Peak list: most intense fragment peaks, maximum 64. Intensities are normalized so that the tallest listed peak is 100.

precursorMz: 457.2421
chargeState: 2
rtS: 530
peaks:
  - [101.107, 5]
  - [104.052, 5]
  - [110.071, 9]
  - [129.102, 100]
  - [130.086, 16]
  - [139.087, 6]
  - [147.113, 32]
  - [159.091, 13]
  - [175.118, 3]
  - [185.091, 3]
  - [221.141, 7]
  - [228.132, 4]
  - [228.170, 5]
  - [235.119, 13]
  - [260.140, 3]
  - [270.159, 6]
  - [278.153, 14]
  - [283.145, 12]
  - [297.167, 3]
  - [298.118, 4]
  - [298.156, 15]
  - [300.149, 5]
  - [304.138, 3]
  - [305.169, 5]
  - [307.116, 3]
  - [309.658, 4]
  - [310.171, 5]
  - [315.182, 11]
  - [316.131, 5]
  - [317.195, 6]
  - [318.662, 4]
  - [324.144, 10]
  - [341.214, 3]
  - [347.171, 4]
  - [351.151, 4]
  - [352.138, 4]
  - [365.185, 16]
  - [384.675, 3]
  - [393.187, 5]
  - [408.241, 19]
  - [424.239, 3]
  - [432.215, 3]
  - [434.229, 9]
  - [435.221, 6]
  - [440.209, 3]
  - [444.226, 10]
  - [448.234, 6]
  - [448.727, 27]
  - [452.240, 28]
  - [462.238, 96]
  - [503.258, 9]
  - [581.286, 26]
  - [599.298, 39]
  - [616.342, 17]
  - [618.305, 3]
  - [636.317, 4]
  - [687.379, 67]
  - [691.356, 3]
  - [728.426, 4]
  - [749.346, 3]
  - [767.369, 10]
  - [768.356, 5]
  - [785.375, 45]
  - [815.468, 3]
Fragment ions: a1 101.11; immonium M 104.05; immonium H 110.07; y1-18 129.10; y1-17 130.09; y1 147.11; immonium W 159.09; PS internal 185.09; HP internal 235.12; y2-18 260.14; y2 278.15; b2-18 297.17; b2-17 298.16; y5^2+ 300.15; b5-18^2+ 309.66; b2 315.18; PSM internal 316.13; b5^2+ 318.66; WH internal 324.14; y3-18 347.17; y3 365.19; y6-17^2+ 384.68; y6^2+ 393.19; b3-18 434.23; y4-18 444.23; prec-18^2+ 448.23; prec-17^2+ 448.73; b3 452.24; y4 462.24; y5-18 581.29; y5 599.30; b5 636.32; b6 767.37; y6-17 768.36; y6 785.38
Match: KWHPSMK (99%)
PTMs: none | Calculated mass: 912.4640 Da | Error: +6.2 ppm | Backbone bonds with an ion: 6 of 6 | Observed mass: 912.470 Da | Order not fixed by the main ion series: none
Likely interfering peptide: VKALADAAR (2+, m/z 457.77): y1 175.12; b2 228.17; y3 317.20; y5 503.26; y6 616.34; y7 687.38; y8 815.47

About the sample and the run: Species sampled: Akkermansia muciniphila ATCC BAA-835. Sample details: strain: MucT (ATCC BAA-835); material: cells; medium: basal medium; treatment: vehicle control; time: 21 h. For digestion, trypsin was used. Acquisition details: instrument Orbitrap Exploris 480, fragmentation HCD.